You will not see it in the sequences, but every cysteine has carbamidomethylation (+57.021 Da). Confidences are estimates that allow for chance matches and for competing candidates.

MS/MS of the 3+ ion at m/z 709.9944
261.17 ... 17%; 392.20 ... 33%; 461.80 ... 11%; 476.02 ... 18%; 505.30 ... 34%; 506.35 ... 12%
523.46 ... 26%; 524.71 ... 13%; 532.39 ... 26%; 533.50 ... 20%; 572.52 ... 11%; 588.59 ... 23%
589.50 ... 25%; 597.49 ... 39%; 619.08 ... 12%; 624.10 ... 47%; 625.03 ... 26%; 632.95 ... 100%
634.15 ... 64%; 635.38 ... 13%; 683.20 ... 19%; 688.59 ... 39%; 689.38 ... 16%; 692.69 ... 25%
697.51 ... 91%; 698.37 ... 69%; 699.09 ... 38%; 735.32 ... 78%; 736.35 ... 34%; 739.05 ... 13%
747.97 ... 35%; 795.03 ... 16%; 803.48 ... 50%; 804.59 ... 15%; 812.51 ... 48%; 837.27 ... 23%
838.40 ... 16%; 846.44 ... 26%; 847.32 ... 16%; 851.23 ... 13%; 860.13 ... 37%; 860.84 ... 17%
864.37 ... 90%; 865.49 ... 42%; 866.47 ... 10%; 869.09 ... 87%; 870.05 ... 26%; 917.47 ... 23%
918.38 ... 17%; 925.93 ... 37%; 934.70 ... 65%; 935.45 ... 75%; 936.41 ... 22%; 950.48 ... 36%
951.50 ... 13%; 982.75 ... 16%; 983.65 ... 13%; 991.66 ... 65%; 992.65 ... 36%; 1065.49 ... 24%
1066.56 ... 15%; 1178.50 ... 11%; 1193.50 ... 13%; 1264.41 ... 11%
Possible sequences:
1. KFDMNSNIDQAETEIMNK [0.99]
Elemental formula: C88H142N24O33S2
Precursor mass error: +0.1 ppm
Explained intensity: 62%
Backbone bonds with an ion: 11 of 17
Organism: Drosophila melanogaster
Neutral mass: 2126.961 Da
Fragment ions:
| m/z | ion |
|---|---|
| 261.17 | y2 |
| 392.20 | y3 |
| 476.02 | b8++ |
| 505.30 | y4 |
| 506.35 | y4 M+1 |
| 524.71 | b9-NH3++ or b9-H2O++ |
| 532.39 | y9++ |
| 597.49 | b10++ |
| 632.95 | b11++ |
| 697.51 | b12++ |
| 735.32 | y6 |
| 736.35 | y6 M+1 |
| 739.05 | b13-H2O++ |
| 747.97 | b13++ |
| 795.03 | y14-H2O++ |
| 812.51 | b14++ |
| 837.27 | b7 |
| 838.40 | b7 M+1 |
| 846.44 | y7-H2O |
| 847.32 | y7-H2O M+1 |
| 864.37 | y7 |
| 865.49 | y7 M+1 |
| 869.09 | b15++ |
| 917.47 | y8-H2O |
| 934.70 | b16++ |
| 935.45 | y8 |
| 936.41 | y8 M+1 |
| 950.48 | b8 |
| 951.50 | b8 M+1 |
| 991.66 | b17++ |
| 1065.49 | b9 |
| 1066.56 | b9 M+1 |
| 1178.50 | y10 |
| 1193.50 | b10 |

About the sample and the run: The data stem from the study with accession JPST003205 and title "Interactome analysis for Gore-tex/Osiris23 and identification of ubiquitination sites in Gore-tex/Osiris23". The origin of the sample is Drosophila melanogaster. Conditions of this sample: strain: Schneider 2 (S2) cells; material: cultured cells; medium: Sf-900II serum-free medium. Protease: trypsin. MS2 resolution: low (0.5 m/z tolerance).